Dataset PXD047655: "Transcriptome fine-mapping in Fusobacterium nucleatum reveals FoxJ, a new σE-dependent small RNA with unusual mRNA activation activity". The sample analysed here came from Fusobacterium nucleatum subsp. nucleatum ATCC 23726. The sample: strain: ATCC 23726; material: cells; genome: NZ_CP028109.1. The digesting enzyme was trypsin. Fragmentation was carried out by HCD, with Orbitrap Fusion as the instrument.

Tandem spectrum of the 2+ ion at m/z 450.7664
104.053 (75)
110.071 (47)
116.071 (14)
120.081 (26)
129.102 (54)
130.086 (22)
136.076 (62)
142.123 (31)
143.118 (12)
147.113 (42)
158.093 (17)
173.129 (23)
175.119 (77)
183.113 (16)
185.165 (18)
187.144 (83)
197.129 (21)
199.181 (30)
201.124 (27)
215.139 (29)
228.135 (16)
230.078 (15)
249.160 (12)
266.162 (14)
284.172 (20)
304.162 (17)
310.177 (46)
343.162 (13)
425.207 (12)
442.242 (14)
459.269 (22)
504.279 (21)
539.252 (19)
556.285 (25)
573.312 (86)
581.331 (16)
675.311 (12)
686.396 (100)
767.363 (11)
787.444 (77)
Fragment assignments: 175.119 (y1 +R), 459.269 (y4 +NGL), 573.312 (y5 +N), 686.396 (y6 +I), 787.444 (y7 +T), 215.139 (b2 +IT), 158.093 (y1-NH3), 442.242 (y4-NH3), 556.285 (y5-NH3), 197.129 (b2-H2O), 187.144 (a2), 228.135 (int. IN)
Best hit: ITINNGLR, 0.99
Elemental formula: C38H69N13O12
Theoretical neutral mass: 899.5189 Da
Matched intensity: 44%
Bond coverage: 5 of 7
Source protein: Autotransporter domain-containing protein (HMPREF0397_1624, D5REI9)